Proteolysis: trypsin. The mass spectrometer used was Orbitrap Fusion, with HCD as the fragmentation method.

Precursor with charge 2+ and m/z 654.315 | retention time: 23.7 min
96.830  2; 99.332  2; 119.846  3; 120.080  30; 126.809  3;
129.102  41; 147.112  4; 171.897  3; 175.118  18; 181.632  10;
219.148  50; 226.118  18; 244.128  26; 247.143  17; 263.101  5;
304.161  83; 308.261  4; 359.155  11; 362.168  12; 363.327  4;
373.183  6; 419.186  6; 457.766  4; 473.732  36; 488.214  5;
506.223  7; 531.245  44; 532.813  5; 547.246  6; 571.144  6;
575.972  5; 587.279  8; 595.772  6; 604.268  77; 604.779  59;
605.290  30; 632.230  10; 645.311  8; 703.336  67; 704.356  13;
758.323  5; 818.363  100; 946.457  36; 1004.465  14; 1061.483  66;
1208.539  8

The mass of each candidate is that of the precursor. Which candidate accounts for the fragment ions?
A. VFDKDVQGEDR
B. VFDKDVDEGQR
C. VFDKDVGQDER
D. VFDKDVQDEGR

Answer: C
Count of matched b and y ions: 15 for A, 14 for B, 17 for C and 14 for D.

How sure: 99%
Ion assignments: 175.118 y1, 304.161 y2, 419.186 y3, 547.246 y4, 604.268 y5, 703.336 y6, 818.363 y7, 946.457 y8, 473.732 y8^2, 1061.483 y9, 531.245 y9^2, 604.779 y10^2, 247.143 b2, 362.168 b3, 605.290 b5, 704.356 b6, 1004.465 b9, 595.772 y10-H2O^2, 587.279 b5-H2O, 219.148 a2, 645.311 prec-H2O^2, 244.128 internal-DK, 263.101 internal-FD, 359.155 internal-DKD, 506.223 internal-FDKD, 120.080 Imm-F